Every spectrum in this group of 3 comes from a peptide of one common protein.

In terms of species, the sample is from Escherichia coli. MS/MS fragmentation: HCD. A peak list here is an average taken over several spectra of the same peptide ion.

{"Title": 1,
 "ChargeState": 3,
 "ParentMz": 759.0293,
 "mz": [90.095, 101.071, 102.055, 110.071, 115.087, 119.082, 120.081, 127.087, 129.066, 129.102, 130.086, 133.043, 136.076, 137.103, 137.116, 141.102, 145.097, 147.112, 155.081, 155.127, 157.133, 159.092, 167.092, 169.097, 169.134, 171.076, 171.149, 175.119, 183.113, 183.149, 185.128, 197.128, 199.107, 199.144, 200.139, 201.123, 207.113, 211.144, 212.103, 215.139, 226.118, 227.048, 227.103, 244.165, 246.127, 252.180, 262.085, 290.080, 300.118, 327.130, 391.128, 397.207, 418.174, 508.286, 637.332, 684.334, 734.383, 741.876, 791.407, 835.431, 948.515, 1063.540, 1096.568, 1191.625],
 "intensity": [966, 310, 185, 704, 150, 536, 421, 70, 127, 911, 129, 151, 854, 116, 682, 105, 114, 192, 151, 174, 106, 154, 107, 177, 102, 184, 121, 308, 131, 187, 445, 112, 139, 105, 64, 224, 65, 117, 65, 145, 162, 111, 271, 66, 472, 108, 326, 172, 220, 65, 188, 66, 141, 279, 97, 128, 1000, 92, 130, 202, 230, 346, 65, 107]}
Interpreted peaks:
102.055 → Imm-E
120.081 → Imm-F
133.043 → Imm-C(cam)
136.076 → Imm-Y
175.119 → y1
262.085 → b2
391.128 → b3
418.174 → ACKD internal
508.286 → y4
637.332 → y5
734.383 → y6
835.431 → y7
948.515 → y8
1063.540 → y9
1191.625 → y10
Likeliest peptide: TC[Carbamidomethyl]ELACKDYKDLTPEVSFR
P(correct): 99%

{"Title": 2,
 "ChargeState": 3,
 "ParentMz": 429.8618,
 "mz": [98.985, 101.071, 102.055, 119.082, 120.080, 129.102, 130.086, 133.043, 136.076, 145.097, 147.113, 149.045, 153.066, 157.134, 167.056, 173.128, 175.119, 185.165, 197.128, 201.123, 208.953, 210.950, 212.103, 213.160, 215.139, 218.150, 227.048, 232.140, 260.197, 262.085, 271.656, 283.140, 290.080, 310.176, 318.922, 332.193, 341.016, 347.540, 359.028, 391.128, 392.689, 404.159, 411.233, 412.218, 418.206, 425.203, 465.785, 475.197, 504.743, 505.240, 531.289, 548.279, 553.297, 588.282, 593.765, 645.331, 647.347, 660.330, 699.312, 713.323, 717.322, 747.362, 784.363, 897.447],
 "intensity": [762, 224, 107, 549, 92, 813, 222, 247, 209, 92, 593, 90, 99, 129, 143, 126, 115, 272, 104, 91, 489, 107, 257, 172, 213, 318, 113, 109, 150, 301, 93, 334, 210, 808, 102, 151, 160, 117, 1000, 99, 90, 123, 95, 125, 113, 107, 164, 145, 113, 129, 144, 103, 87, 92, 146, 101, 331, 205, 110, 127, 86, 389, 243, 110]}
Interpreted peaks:
102.055 → Imm-E
129.102 → y1-H2O
130.086 → y1-NH3
133.043 → Imm-C(cam)
136.076 → Imm-Y
147.113 → y1
262.085 → b2
310.176 → y2
391.128 → b3
392.689 → y6 2+
404.159 → C[Carbamidomethyl]KD internal
425.203 → y3
475.197 → AC[Carbamidomethyl]KD internal
504.743 → y8-H2O 2+
505.240 → y8-NH3 2+
553.297 → y4
593.765 → y9 2+
713.323 → y5
784.363 → y6
897.447 → y7
Likeliest peptide: TC[Carbamidomethyl]ELAC[Carbamidomethyl]KDYK
P(correct): 99%

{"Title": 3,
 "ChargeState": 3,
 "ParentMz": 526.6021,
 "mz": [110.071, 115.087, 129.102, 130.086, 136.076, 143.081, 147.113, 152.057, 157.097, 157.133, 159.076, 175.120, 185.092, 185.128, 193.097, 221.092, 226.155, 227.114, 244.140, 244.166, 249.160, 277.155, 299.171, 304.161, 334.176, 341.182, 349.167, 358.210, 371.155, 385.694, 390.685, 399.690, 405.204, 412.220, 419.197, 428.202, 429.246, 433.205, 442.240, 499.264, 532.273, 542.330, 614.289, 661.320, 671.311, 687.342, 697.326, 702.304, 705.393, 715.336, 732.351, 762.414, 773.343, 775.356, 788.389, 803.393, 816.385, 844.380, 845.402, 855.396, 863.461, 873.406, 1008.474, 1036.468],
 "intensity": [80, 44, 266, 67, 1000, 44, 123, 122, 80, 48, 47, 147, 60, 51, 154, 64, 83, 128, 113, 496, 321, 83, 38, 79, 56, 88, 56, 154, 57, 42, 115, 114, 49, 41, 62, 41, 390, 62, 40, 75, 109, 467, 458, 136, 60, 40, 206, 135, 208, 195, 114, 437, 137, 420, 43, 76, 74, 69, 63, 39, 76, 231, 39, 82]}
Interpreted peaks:
129.102 → y1-H2O
130.086 → y1-NH3
136.076 → Imm-Y
147.113 → y1
157.133 → LA-CO internal
159.076 → TG internal
185.128 → LA internal
193.097 → GY-CO internal
221.092 → GY internal
226.155 → y2-H2O
227.114 → b2-NH3
244.140 → b2
244.166 → y2
249.160 → YL-CO internal
277.155 → YL internal
299.171 → LAN internal
334.176 → GYL internal
349.167 → b7-H2O 2+
358.210 → y3
371.155 → PTGD internal
399.690 → b8-H2O 2+
412.220 → y4-NH3
428.202 → b9-H2O 2+
429.246 → y4
442.240 → b4
499.264 → b5
542.330 → y5
614.289 → b6
687.342 → a7
697.326 → b7-H2O
705.393 → y6
715.336 → b7
762.414 → y7
788.389 → a8
816.385 → b8
845.402 → a9
855.396 → b9-H2O
863.461 → y8
873.406 → b9
1008.474 → a10
1036.468 → b10
Likeliest peptide: SRPTGDTTGYLANPK
P(correct): 99%

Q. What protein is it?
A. Anaerobic dimethyl sulfoxide reductase chain B (dmsB, P18776).

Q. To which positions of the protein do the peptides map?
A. TCELACKDYK (19-28), TCELACKDYKDLTPEVSFR (19-37), SRPTGDTTGYLANPK (189-203).

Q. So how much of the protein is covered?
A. 34 of 205 residues; coverage 17%.